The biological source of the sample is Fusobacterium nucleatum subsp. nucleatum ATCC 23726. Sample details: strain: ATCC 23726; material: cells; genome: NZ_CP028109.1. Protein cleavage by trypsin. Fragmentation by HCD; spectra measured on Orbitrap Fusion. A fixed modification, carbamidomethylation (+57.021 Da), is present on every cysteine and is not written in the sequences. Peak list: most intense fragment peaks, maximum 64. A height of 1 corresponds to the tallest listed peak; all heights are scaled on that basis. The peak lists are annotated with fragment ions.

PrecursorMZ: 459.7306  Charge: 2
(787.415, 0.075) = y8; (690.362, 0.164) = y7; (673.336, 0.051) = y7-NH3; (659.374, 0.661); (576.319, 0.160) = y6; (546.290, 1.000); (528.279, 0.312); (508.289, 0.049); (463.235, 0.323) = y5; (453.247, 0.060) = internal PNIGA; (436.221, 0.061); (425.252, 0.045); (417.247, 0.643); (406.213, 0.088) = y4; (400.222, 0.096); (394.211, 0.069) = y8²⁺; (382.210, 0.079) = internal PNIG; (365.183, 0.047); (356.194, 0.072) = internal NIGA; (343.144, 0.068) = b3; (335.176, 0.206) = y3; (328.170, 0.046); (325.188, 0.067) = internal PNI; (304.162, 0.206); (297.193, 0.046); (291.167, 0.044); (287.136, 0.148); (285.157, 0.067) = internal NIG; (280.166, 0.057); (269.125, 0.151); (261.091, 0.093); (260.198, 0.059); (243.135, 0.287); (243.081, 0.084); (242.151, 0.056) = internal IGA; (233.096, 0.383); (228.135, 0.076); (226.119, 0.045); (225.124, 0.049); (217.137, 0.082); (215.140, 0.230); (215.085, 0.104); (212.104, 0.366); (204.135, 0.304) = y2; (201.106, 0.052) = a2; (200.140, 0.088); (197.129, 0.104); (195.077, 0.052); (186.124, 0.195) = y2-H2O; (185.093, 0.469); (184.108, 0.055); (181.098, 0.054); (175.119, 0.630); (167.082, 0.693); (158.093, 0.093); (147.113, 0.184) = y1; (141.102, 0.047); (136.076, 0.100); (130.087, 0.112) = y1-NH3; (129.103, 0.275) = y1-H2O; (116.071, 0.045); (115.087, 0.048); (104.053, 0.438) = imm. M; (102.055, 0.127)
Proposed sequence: MPNIGAMGK - very high, 99%
Modifications: none
Calculated mass: 917.4463 Da
Precursor error: +0.4 ppm
Bonds covered: 8 of 8
Protein match: Signal recognition particle protein (ffh, D5RDD1)
Residues: 430-438
Order taken from the database: none